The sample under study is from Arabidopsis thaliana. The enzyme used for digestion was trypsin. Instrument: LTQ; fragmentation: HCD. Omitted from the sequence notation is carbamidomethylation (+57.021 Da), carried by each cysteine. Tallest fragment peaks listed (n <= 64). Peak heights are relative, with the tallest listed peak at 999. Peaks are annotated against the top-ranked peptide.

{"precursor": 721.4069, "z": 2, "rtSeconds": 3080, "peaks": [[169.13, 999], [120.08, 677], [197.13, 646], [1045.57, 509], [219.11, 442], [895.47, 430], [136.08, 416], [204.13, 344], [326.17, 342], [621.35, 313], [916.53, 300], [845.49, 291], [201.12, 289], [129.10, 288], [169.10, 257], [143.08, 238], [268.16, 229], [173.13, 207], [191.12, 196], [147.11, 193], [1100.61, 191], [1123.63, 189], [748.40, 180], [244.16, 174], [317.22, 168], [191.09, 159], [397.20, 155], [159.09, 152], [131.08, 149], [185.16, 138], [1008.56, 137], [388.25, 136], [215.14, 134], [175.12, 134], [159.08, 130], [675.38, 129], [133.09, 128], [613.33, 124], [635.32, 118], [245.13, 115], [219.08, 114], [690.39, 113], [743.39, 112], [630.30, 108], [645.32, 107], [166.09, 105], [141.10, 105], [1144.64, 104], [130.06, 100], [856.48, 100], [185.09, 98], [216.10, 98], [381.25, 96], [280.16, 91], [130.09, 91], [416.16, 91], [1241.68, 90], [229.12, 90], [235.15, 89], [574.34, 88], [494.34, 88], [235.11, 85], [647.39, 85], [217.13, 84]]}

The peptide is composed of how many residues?
Its length is 14 residues.

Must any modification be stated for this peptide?
No reportable modification.

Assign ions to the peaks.
147.11 y1
204.13 y2
317.22 y3
388.25 y4
574.34 y5
675.38 y6
845.49 y8
916.53 y9
1045.57 y10
1144.64 y11
1241.68 y12
621.35 y12^2+
201.12 b2
129.10 y1-18
130.09 y1-17
280.16 b3-18
173.13 a2
326.17 int. PVE
397.20 int. PVEA
159.09 imm W

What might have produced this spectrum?
1. ISPVEAGLTWAIGK 99%

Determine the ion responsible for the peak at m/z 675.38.
The peak at m/z 675.38 is the ion y6, which here means the last 6 residues (TWAIGK), charge 1+.

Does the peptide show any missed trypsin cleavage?
No missed cleavages.